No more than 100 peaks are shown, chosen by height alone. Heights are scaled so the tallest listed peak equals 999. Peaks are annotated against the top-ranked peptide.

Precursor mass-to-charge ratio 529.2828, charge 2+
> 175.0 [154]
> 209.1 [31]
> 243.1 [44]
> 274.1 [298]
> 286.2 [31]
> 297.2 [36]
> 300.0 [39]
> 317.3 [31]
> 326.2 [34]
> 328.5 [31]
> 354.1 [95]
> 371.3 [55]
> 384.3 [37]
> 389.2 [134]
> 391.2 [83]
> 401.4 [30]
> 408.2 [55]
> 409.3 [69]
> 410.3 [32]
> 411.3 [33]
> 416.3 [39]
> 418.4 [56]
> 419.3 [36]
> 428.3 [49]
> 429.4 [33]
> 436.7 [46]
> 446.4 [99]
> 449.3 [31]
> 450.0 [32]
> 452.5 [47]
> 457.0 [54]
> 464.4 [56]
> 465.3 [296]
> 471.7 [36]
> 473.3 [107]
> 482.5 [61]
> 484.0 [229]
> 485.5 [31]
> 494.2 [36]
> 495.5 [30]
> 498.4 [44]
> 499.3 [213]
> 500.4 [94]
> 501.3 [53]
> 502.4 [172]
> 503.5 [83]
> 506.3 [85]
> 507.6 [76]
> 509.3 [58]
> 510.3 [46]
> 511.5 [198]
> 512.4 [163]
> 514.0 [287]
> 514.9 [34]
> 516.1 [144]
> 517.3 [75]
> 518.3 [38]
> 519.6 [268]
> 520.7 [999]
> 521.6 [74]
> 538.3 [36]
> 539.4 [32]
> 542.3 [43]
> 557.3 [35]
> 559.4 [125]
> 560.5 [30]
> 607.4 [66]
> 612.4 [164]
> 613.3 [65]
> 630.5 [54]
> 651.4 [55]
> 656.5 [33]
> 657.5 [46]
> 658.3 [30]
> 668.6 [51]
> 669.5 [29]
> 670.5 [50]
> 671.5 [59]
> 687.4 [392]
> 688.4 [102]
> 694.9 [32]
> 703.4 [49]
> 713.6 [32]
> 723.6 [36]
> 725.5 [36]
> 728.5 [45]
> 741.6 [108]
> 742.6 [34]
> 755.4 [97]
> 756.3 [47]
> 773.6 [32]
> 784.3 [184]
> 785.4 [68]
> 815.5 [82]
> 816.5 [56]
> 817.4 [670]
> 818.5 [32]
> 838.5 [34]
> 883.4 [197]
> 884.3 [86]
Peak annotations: 175.0 -> y1 +R; 499.3 -> y4 +PVQ; 612.4 -> y5 +L; 741.6 -> y6 +E; 317.3 -> b2 +C(cam)R; 446.4 -> b3 +E; 559.4 -> b4 +L; 755.4 -> b6 +PV; 883.4 -> b7 +Q; 542.3 -> b4-NH3; 520.7 -> precursor-H2O 2+; 500.4 -> y4 isotope; 560.5 -> b4 isotope; 613.3 -> y5 isotope; 742.6 -> y6 isotope; 756.3 -> b6 isotope; 884.3 -> b7 isotope
Peptide: C(cam)RELPVQR, firm
Elemental formula: C43H76N16O13S | Calculated monoisotopic mass: 1056.5498 Da | Precursor error: +1.1 ppm | Backbone bonds with an ion: 5 of 7 | Protein match: Amino acid transporter heavy chain SLC3A2 (Slc3a2, P10852) | Protein positions: 103-110 | Precursor neutral mass: 1056.551 Da

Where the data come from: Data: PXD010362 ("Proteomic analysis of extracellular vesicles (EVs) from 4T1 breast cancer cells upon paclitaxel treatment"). Sample organism: Mus musculus. The spectra were recorded on LTQ Orbitrap Elite. MS2 resolution: low (0.5 m/z tolerance).